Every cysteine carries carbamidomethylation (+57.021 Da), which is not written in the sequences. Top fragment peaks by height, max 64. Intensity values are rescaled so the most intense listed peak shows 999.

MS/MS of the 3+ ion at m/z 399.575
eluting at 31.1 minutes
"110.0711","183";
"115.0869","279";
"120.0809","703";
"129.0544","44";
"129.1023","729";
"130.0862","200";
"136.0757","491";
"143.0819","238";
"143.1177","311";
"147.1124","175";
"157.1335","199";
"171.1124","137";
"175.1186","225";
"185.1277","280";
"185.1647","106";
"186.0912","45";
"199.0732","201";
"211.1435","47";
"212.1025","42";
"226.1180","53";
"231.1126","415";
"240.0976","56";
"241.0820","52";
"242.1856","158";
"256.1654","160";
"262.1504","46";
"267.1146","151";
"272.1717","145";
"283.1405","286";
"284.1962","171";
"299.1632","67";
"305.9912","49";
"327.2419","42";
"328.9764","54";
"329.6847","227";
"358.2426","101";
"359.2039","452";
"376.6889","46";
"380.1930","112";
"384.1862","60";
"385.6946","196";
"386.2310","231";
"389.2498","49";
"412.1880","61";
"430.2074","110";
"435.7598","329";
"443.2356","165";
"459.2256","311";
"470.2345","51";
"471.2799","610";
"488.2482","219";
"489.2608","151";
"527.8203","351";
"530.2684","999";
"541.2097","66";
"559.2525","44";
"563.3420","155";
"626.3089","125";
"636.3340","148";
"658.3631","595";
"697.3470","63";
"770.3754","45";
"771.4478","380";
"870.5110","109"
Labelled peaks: y5 at 530.2684, y9^2 at 471.2799, y6 at 658.3631, y7 at 771.4478, y10^2 at 527.8203, y8^2 at 435.7598, a2 at 115.0869, b2 at 143.0819, y7^2 at 386.2310, y6^2 at 329.6847, y1 at 175.1186, LAV internal at 284.1962, y4 at 443.2356, b3 at 256.1654, y11^2 at 563.3420, y2 at 272.1717, y8 at 870.5110
Top candidate: AALAVLKSGNPR (99%)
Modifications: none
Theoretical neutral mass: 1195.7037 Da
Cleavages seen: 10 of 11
Protein: Cyclin-A2 (CCNA2, P20248)
Location: 48-59
Taxon: Homo sapiens
Measured neutral mass: 1195.703 Da
Stretches of unproven order: G9-N10

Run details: Species: Homo sapiens. Proteins were cut into peptides with trypsin. Precursors were fragmented using HCD.